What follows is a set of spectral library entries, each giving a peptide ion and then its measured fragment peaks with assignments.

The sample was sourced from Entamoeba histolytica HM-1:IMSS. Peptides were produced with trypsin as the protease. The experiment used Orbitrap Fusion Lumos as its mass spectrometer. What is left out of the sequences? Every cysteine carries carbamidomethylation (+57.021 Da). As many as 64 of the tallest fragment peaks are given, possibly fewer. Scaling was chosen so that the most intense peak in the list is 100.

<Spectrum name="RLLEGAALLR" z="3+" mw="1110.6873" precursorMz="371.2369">
<mzs>120.0806 129.0545 129.0658 129.1021 130.0499 130.0864 133.0858 136.0755 143.0817 147.0652 147.1126 149.0450 151.0417 156.1133 157.1086 157.1335 158.0925 167.0554 169.0519 175.1189 185.1282 199.1805 201.1474 223.0948 227.1750 233.1647 242.1972 244.2138 253.1659 256.6631 261.1590 262.1393 268.9785 270.1924 271.1766 285.0096 288.2030 299.0609 300.2034 301.0593 355.0698 355.2814 366.2495 383.2763 384.2848 401.2870 409.2081 472.3241 480.2450 484.3238 512.3183 541.3438 543.3612 551.3299 569.3397 593.3278 594.3758 600.3823 612.3826 622.3661 640.3771 683.4194 711.4135 729.4249</mzs>
<intensities>43 45 5 8 5 3 11 3 4 16 7 7 3 3 5 14 5 5 3 37 9 6 4 3 3 16 3 4 4 3 3 9 9 22 10 85 49 6 3 5 100 13 3 41 7 57 6 79 17 8 26 9 12 6 73 5 3 28 20 6 32 7 17 4</intensities>
<assignment>"" "" "int GA" "" "" "" "" "" "int AA" "" "" "" "" "" "y1-18" "int AL-28" "y1-17" "" "" "y1" "int AL" "int LL-28" "y3^2+" "" "int LL" "" "a2" "" "b2-17" "b4^2+" "" "" "" "b2" "y2-17" "" "y2" "" "" "" "" "a3" "b3-17" "b3" "" "y3" "" "y4" "" "a4" "b4" "a5" "y5" "b5-18" "b5" "" "" "y6" "a6" "b6-18" "b6" "a7" "b7" "y7"</assignment>
</Spectrum>
Match confidence: 0.99

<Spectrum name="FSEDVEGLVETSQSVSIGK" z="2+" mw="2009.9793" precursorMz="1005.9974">
<mzs>175.1188 181.0606 185.1649 187.1078 201.1234 204.1344 207.1128 217.0822 217.0976 228.1343 229.1183 235.1078 242.1494 243.1089 244.1663 244.2133 245.0769 262.0857 300.2031 317.2177 332.1088 344.1433 346.1400 356.1932 357.1749 375.1698 381.2130 389.2389 403.1834 404.2501 431.1766 444.2486 461.1672 471.2206 472.2233 479.1778 488.3056 503.3186 533.2224 550.2509 560.2342 578.2460 584.3036 585.3076 590.3502 624.3712 718.4081 784.3693 805.4422 849.3965 859.3821 877.3924 906.4889 1017.5130 1035.5299 1127.6322 1134.5996 1146.6138 1247.6851 1304.7043 1415.7629 1433.7483 1532.8214 1544.6720</mzs>
<intensities>10 17 10 14 16 52 19 14 21 10 20 26 14 18 11 49 16 45 18 15 44 17 21 15 10 16 11 10 16 70 19 12 12 20 21 72 9 18 13 30 15 18 15 34 31 25 13 10 29 13 13 20 51 14 97 15 100 12 25 95 11 76 15 16</intensities>
<assignment>"" "" "" "y2-17" "int SI" "y2" "a2" "int SE" "b2-18" "" "int VE" "b2" "" "" "" "" "int ED" "" "" "y3" "int SED" "int EDV" "b3-18" "" "" "" "" "" "" "y4" "int SEDV" "" "b4-18" "" "" "b4" "" "y5" "" "a5" "b5-18" "b5" "" "" "y6" "" "y7" "" "y8" "a8" "b8-18" "b8" "y9" "y10-18" "y10" "" "y11" "" "y12" "y13" "" "y14" "y15" ""</assignment>
</Spectrum>
Match confidence: 0.99

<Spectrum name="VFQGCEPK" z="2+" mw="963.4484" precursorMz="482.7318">
<mzs>101.0708 102.0549 110.0712 120.0806 127.0863 129.1021 130.0860 133.0430 136.0755 139.0870 147.1129 159.0763 165.1020 173.1283 175.1191 181.0968 187.1078 187.1440 191.2440 193.0981 198.1233 207.1126 216.0984 219.1493 221.1468 226.1549 244.1654 244.2129 247.1442 250.1204 258.1448 260.1972 276.1342 284.6107 300.2027 301.1285 329.0907 329.8338 350.6575 355.1983 356.0583 365.2339 385.2202 389.1886 419.2300 451.7442 457.1505 475.1595 518.2723 533.2410 582.2725 590.2584 609.2802 610.2815 623.3031 636.2963 645.3268 684.2711 700.3062 701.2919 718.3175 729.4640 751.3961 865.3848</mzs>
<intensities>19 4 13 100 3 47 14 7 18 3 21 6 7 4 7 5 9 4 3 4 4 14 3 53 3 8 40 26 6 4 5 3 8 3 15 4 8 3 6 9 3 18 7 5 5 13 9 5 4 4 4 43 3 4 9 3 4 3 10 35 38 8 4 22</intensities>
<assignment>"immonium Q" "immonium E" "" "immonium F" "" "y1-18" "y1-17" "immonium C(cam)" "" "" "y1" "" "" "" "" "" "" "" "" "" "" "" "" "a2" "" "y2-18" "y2" "" "b2" "" "" "" "int FQ" "" "" "" "" "" "y6-18^2+" "y3-18" "" "" "" "" "" "" "" "int QGCE" "" "y4" "" "y5" "" "" "" "" "" "" "y6-18" "y6-17" "y6" "" "" "y7"</assignment>
</Spectrum>
Match confidence: 0.99

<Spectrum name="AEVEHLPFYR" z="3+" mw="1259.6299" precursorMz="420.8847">
<mzs>136.0757 143.1179 147.1130 155.0815 156.0769 157.0971 157.1338 158.0925 159.1134 166.0865 171.1128 173.0920 173.1286 175.1191 183.1128 201.0869 201.1236 211.1440 217.1342 221.1040 223.1553 229.1186 244.1667 244.2132 245.1280 249.0984 251.1507 256.1657 265.1545 267.1083 291.6554 295.1042 300.2032 321.1565 338.1818 348.1673 366.1770 380.1932 416.7272 449.2157 468.2238 472.2447 472.2881 477.2079 481.2493 485.2502 495.2196 530.7814 531.2853 538.2646 565.2788 566.2614 571.3571 582.3036 586.3024 590.2941 657.4297 670.3555 672.4049 695.3875 728.4662 743.4443 832.4454 961.4879</mzs>
<intensities>18 12 8 13 2 13 4 3 3 5 5 39 4 18 5 17 15 7 4 3 12 5 2 13 6 10 14 9 23 9 7 3 4 6 7 3 19 5 13 5 3 3 10 8 4 10 4 3 4 3 5 4 4 100 3 3 4 3 9 27 4 3 15 4</intensities>
<assignment>"immonium Y" "" "" "" "" "" "" "y1-17" "" "" "" "a2" "" "y1" "" "b2" "int EV-28" "int LP" "int PF-28" "" "int HL-28" "int EV" "" "" "int PF" "int EH-18" "int HL" "" "" "int EH" "y4^2+" "" "" "y2-17" "y2" "int VEH-18" "int VEH" "int EHL" "y6^2+" "" "y3-17" "y7-18^2+" "" "" "y7^2+" "y3" "int EVEH" "y8^2+" "y8^2+ iso1" "a5" "y4-17" "b5" "" "y4" "y9-18^2+" "" "" "" "" "y5" "" "" "y6" "y7"</assignment>
</Spectrum>
Match confidence: 0.99

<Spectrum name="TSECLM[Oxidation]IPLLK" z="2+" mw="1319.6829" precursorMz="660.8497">
<mzs>141.1021 143.0815 147.1128 161.0921 171.0765 171.1492 173.1282 175.1191 183.1131 183.1490 185.1281 185.1645 189.0870 197.1283 199.0712 199.1804 200.1392 201.1235 211.1441 213.1595 217.0819 226.1187 227.1754 228.1349 229.1181 242.1501 242.1862 244.2133 246.1272 257.1393 260.1968 261.1263 272.0700 274.1208 285.1353 290.0806 300.1190 300.2029 318.1289 324.2281 358.2090 366.1919 373.2812 384.2035 385.1531 421.1583 470.3337 478.1597 532.1892 583.4182 587.3302 666.4523 691.3643 730.4521 734.3683 779.5379 804.4445 843.5380 939.5705 951.5165 1003.5691 1068.6202 1069.6093 1132.6083</mzs>
<intensities>7 12 41 30 28 7 8 19 7 8 5 12 29 7 7 14 8 43 15 7 8 6 7 9 8 7 5 36 8 7 29 7 8 5 14 7 17 18 5 12 6 6 5 8 7 8 100 5 13 20 46 12 12 26 43 11 6 25 14 7 18 9 6 11</intensities>
<assignment>"" "" "y1" "a2" "b2-18" "" "" "" "" "int IP-28" "" "" "b2" "" "int SE-18" "int LL-28" "" "" "int IP" "" "int SE" "" "int LL" "" "" "" "y2-18" "" "int CL-28" "" "y2" "int LM[Oxidation]" "int EC-18" "int CL" "" "int EC" "b3-18" "" "b3" "int IPL" "" "" "y3" "" "" "int CLM[Oxidation]" "y4" "b4" "" "y5" "" "y6-64" "" "y6" "" "y7-64" "" "y7" "y8-64" "" "y8" "" "" "y9"</assignment>
</Spectrum>
Match confidence: 0.99

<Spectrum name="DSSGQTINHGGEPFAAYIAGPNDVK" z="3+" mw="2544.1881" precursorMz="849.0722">
<mzs>175.0712 185.0556 203.0664 207.1129 212.1031 217.1336 235.1081 244.2133 245.1287 246.1813 249.1597 272.0880 277.1552 316.1656 327.1302 361.2075 381.1521 384.1514 387.2027 455.1889 455.2252 466.1946 483.2202 495.1935 550.2665 554.2537 568.2723 572.3038 592.2490 612.2976 629.3250 640.7776 700.3627 705.3151 709.3236 714.3121 741.3228 749.8309 776.8404 785.3484 813.4463 818.3282 894.4058 940.4099 976.5089 981.4374 1036.5220 1047.5459 1054.4550 1068.4701 1095.5198 1118.5828 1155.4950 1165.4867 1166.4840 1183.4963 1209.5161 1265.6642 1362.7048 1427.6219 1498.6643 1499.6608 1569.6971 1732.7531</mzs>
<intensities>9 5 7 6 4 27 5 9 19 9 12 11 5 26 13 6 5 15 11 10 5 5 7 9 4 5 4 25 7 5 91 9 100 5 10 11 8 22 5 16 45 7 5 8 39 7 5 26 6 7 4 18 5 6 7 55 5 5 6 6 6 7 15 5</intensities>
<assignment>"a2" "b2-18" "b2" "int AY-28" "int PN" "int PF-28" "int AY" "" "int PF" "y2" "int YI-28" "b3-18" "int YI" "int PFA" "int PND" "y3" "int HGGE" "int GPND" "int PFAA" "" "" "" "" "" "int PFAAY" "" "" "y5" "b12^2+" "y6-17" "y6" "b13^2+" "y7" "" "" "b14^2+" "b15-17^2+" "b15^2+" "b16-17^2+" "b16^2+" "y8" "" "" "b9" "y9" "" "" "y10" "b11" "" "" "y11" "a12" "b12-18" "b12-18 iso1" "b12" "" "" "y13" "b14" "b15" "b15 iso1" "b16" "b17"</assignment>
</Spectrum>
Match confidence: 0.99